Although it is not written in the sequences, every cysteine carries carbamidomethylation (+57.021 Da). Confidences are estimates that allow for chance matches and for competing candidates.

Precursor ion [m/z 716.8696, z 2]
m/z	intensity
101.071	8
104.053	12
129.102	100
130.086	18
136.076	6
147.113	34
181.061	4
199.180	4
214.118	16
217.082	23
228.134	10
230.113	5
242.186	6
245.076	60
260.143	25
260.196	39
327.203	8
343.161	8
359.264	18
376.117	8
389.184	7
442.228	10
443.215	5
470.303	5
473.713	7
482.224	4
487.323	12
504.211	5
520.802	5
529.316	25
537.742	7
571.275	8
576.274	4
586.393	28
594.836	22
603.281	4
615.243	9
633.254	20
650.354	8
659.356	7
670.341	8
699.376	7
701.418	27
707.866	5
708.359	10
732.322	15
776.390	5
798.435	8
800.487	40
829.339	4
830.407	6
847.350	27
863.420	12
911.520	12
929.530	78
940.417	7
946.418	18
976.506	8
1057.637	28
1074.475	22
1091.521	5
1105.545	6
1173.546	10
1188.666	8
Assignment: DEMKEVDVQVLK
Match probability: 0.99
Elemental formula: C61H105N15O22S
Monoisotopic mass: 1431.7279 Da
Precursor mass error: -2.3 ppm
Explained intensity: 84%
Bond coverage: 11 of 11
Protein match: OmpA family protein (PBR_0350, D8DY01)
Species: Segatella baroniae
Measured neutral mass: 1431.725 Da
Residues the ladder does not order: none
Fragment ions:
- 147.11: y1+
- 260.20: y2+
- 359.26: y3+
- 487.32: y4+
- 586.39: y5+
- 701.42: y6+
- 800.49: y7+
- 929.53: y8+
- 529.32: y9++
- 1188.67: y10+
- 594.84: y10++
- 659.36: y11++
- 245.08: b2+
- 376.12: b3+
- 504.21: b4+
- 633.25: b5+
- 732.32: b6+
- 847.35: b7+
- 946.42: b8+
- 473.71: b8++
- 1074.48: b9+
- 537.74: b9++
- 1173.55: b10+
- 129.10: y1-H2O+
- 130.09: y1-NH3+
- 242.19: y2-H2O+
- 911.52: y8-H2O+
- 520.80: y9-NH3++
- 650.35: y11-H2O++
- 615.24: b5-H2O+
- 829.34: b7-H2O+
- 217.08: a2+
- 707.87: parent-H2O++
- 708.36: parent-NH3++
- 228.13: internal VQ
- 260.14: internal MK
- 327.20: internal VQV
- 343.16: internal DVQ
- 389.18: internal EMK
- 442.23: internal VDVQ
- 443.22: internal EVDV
- 101.07: imm(Q)
- 104.05: imm(M)

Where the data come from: Organism of origin: Segatella baroniae B14. Experimental condition: strain: B14; material: cells; medium: M2-B. The enzyme used for digestion was trypsin. Note that the data were acquired on Q Exactive HF with HCD fragmentation.